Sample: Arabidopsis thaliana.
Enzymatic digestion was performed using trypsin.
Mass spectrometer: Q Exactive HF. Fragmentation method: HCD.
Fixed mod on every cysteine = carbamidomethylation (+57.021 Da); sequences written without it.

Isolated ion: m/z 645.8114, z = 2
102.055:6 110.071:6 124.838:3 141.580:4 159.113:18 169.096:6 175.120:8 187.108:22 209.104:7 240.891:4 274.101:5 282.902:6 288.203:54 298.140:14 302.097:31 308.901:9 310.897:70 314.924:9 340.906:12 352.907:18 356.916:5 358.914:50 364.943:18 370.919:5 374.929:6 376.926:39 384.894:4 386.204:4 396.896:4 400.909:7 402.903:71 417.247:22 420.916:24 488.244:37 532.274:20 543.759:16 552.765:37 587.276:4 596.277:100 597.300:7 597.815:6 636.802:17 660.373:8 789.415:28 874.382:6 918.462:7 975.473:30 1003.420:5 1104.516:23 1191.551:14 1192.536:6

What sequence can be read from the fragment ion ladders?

For precursor m/z 645.8114 and charge 2+: neutral mass 1289.608 Da.

Reading from the C-terminal end, the y series starts at water plus a proton (19.018):
y1 175.120: +156.102 = R
y2 288.203: +113.083 = L/I
y3 417.247: +129.044 = E
y4 532.274: +115.027 = D
y5 660.373: +128.099 = K
y6 789.415: +129.042 = E
y7 918.462: +129.047 = E
y8 975.473: +57.011 = G
y9 1104.516: +129.043 = E
y10 1191.551: +87.035 = S
Spacing between the final y ion and MH+: 99.06 = V

b ions, from the N-terminus, starting at a proton (1.007):
b2 187.108: +186.101 = a gap (could be S + V, in either order)
b(n) 874.382: +687.274 = an unresolved gap
b(n) 1003.420: +129.038 = E
MH+ - H2O - last b ion: 269.18 = a gap (could be L/I + R, in either order)

Spectrum assigned to VSEGEEKDELR (calc. 1289.610 Da). The masses do not tell L from I, so that choice is not read from the ladders.

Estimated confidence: 0.99
Labelled peaks: 102.055 = Imm-E, 159.113 = a2, 169.096 = b2-H2O, 175.120 = y1, 187.108 = b2, 274.101 = int SEG, 288.203 = y2, 298.140 = b3-H2O, 386.204 = y6-H2O²⁺, 417.247 = y3, 488.244 = y8²⁺, 532.274 = y4, 543.759 = y9-H2O²⁺, 552.765 = y9²⁺, 587.276 = y10-H2O²⁺, 596.277 = y10²⁺, 636.802 = prec-H2O²⁺, 660.373 = y5, 789.415 = y6, 874.382 = b8, 918.462 = y7, 975.473 = y8, 1003.420 = b9, 1104.516 = y9, 1191.551 = y10